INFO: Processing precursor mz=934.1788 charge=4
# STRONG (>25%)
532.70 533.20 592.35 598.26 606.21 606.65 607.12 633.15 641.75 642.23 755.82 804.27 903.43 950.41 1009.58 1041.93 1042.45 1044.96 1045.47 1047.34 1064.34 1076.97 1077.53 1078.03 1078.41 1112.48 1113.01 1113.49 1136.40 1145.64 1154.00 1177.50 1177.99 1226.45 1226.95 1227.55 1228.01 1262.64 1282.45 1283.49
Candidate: QM[Oxidation]REMEENFAVEAANYQDTIGRLQDEIQNM[Oxidation]K [45%] or QMREM[Oxidation]EENFAVEAANYQDTIGRLQDEIQNM[Oxidation]K [45%]
The fragments leave the site open.
Protein: Vimentin (VIM, P08670)
Residues: 343-373
Precursor neutral mass: 3732.686 Da
Ions assigned for the leading candidate: b8++ (532.70); b9++ (606.21); b10++ (641.75); b12++ (755.82); y15++ (903.43); b7 (950.41); y17++ (1041.93); b8 (1064.34); y18++ (1076.97); y19++ (1113.01); y20++ (1177.50); y21++ (1226.45); b10 (1282.45); b10 iso1 (1283.49)

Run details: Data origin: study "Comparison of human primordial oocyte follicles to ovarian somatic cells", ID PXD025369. The sample was prepared from Homo sapiens. Enzyme used for proteolysis: trypsin. Fragmentation was carried out by HCD, with Orbitrap Eclipse as the instrument. Fragment tolerance: 0.5 m/z.